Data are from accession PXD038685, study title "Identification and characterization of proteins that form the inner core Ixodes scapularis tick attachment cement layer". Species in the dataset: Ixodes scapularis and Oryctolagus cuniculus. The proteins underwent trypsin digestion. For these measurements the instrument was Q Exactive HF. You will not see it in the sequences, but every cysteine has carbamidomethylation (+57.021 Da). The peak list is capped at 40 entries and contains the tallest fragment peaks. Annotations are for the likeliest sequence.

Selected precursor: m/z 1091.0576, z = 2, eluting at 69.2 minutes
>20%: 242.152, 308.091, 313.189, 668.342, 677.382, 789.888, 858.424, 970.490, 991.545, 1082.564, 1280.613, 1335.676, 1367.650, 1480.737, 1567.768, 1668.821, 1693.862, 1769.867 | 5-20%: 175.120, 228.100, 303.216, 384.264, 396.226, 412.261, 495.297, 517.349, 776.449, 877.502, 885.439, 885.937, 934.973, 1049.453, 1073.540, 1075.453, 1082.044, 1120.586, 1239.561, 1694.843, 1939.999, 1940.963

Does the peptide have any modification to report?
No, nothing to report.

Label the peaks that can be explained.
303.216 y2 | 517.349 y4 | 677.382 y5 | 776.449 y6 | 877.502 y7 | 991.545 y8 | 1120.586 y9 | 1280.613 y10 | 1367.650 y11 | 1480.737 y12 | 1567.768 y13 | 1668.821 y14 | 1769.867 y15 | 885.439 y15++ | 934.973 y16++ | 970.490 y17++ | 242.152 b2 | 313.189 b3 | 412.261 b4 | 495.297 b5-H2O | 384.264 a4 | 1082.044 prec-H2O++ | 885.937 y15++ M+1

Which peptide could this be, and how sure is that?
LQAVTTSLSCENTVCTLRK (prob. 99%)

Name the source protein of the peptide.
Microplusin preprotein-like (Q4PMP5, Ixodes scapularis), residues 63 to 81.

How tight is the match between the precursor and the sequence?
Against the calculated m/z of 1091.0537, the error is +3.5 ppm.

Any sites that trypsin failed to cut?
1, after R18.